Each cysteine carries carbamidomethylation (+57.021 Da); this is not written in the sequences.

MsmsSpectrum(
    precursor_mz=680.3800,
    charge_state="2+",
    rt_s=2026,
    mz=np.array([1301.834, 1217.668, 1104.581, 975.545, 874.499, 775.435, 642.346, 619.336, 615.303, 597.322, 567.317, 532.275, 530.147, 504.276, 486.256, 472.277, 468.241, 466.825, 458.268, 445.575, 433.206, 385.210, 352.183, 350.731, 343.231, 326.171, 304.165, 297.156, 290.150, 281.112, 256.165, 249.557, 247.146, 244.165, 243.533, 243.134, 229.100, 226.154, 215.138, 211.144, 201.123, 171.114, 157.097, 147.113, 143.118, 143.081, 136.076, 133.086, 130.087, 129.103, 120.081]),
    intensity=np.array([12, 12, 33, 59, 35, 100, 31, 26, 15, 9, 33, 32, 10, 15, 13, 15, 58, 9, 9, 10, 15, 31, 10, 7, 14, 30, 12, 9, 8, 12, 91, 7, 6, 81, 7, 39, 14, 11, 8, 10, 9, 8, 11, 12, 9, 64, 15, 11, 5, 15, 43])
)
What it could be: {"[Carbamyl]-VLETVGVFEVPK": "confident, 99%"}
Modifications: carbamylation on the N-terminus | Calculated monoisotopic mass: 1358.7446 Da | Intensity explained: 78% | Protein match: Polymerase delta-interacting protein 2 (POLDIP2, Q9Y2S7) | Taxon: Homo sapiens | Observed mass: 1358.745 Da | Order not fixed by the main ion series: none
Marked peaks:
120.081,imm F
129.103,y1-H2O
130.087,y1-NH3
143.081,b1
147.113,y1
157.097,int(VG)
201.123,int(TV)
215.138,int(LE-CO)
226.154,y2-H2O
243.134,int(LE)
244.165,y2
256.165,b2
304.165,int(GVF)
326.171,int(EVP)
343.231,y3
385.210,b3
433.206,int(GVFE)
468.241,b4-H2O
472.277,y4
486.256,b4
567.317,b5-H2O
619.336,y5
642.346,b6
775.435,y7
874.499,y8
975.545,y9
1104.581,y10
1217.668,y11

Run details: Sample origin: Homo sapiens. Recorded for this sample: run type: fraction series; strain: HEK293; material: cells; fraction: 03. Cleavage enzyme: trypsin. Fragment ions were generated by HCD.